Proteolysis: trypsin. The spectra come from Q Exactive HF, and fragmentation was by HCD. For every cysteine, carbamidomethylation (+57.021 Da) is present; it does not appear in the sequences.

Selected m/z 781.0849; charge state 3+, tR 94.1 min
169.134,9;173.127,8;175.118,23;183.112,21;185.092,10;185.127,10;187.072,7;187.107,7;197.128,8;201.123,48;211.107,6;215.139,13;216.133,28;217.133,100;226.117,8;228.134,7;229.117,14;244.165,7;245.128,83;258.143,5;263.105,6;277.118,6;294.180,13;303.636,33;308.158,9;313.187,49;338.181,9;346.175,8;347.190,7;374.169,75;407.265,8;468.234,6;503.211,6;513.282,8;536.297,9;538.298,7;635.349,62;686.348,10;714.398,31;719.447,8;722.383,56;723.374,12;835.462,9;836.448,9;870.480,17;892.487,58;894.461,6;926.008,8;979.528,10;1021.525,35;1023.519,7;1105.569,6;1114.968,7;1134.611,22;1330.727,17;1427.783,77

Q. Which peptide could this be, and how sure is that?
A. EVPFEPSKPPVIEGLSPTVYR
Est. probability: 99%

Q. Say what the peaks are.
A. y1 (175.118), y2 (338.181), y4 (538.298), y5 (635.349), y6 (722.383), y7 (835.462), y8 (892.487), y9 (1021.525), y10 (1134.611), y12 (1330.727), y13 (1427.783), y13++ (714.398), y16++ (870.480), b2 (229.117), y17-H2O++ (926.008), b2-H2O (211.107), b3-H2O (308.158), a2 (201.123), int VP-CO (169.134), int PS (185.092), int EG (187.072), int VP (197.128), int SK (216.133), int PF-CO (217.133), int PF (245.128), int GLS (258.143), int FE (277.118), int PPV (294.180), int PSK (313.187), int PFE (374.169), int PPVI (407.265), int PFEPSK (686.348)

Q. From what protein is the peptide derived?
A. HIG1 domain family member 2A, mitochondrial (HIGD2A, Q9BW72, Homo sapiens), residues 10 to 30.

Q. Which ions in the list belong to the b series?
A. b2.

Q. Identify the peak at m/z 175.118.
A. Peak m/z 175.118 -> y1: the last residue (R), charge 1+.